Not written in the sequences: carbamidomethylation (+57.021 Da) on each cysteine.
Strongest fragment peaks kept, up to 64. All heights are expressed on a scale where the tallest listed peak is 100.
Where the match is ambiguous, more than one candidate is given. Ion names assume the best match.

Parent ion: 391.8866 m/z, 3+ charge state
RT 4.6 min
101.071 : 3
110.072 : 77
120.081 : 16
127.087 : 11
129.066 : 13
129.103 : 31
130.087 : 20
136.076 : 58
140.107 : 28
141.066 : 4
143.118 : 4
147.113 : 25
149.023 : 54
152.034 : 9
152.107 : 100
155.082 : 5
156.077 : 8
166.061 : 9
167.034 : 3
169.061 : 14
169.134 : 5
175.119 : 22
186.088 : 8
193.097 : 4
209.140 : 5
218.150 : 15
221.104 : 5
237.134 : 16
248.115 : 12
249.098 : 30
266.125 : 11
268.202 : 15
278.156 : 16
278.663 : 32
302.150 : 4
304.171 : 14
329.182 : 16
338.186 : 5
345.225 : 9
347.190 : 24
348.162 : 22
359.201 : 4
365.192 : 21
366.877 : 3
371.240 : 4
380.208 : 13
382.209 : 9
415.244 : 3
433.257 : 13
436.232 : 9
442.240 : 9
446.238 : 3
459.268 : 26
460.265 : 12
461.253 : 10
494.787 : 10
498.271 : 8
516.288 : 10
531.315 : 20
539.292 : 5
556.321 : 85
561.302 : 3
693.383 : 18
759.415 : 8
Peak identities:
101.071	imm Q
110.072	imm H
169.061	b2-NH3
175.119	y1
186.088	b2
278.663	y5(2+)
345.225	y3
347.190	y6(2+)
382.209	b3
433.257	K(cr)VH internal
442.240	y4-NH3
459.268	y4
494.787	y8(2+)
539.292	y5-NH3
556.321	y5
693.383	y6
Peptide: GQK(cr)VHPNGIR (confidence 0.99)
Formula: C51H84N18O14
Precursor mass error: -3.0 ppm
Bond coverage: 7 of 9
Precursor neutral mass: 1172.638 Da
Order not shown by the fragments: G1-Q2, G8-I9

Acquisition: The sample is from Escherichia coli. Conditions of this sample: material: whole-cell protein; genotype: wild type; extract: crotonyl-lysine peptide enrichment. Digestion enzyme: trypsin. Precursors were fragmented using HCD; instrument: Q Exactive.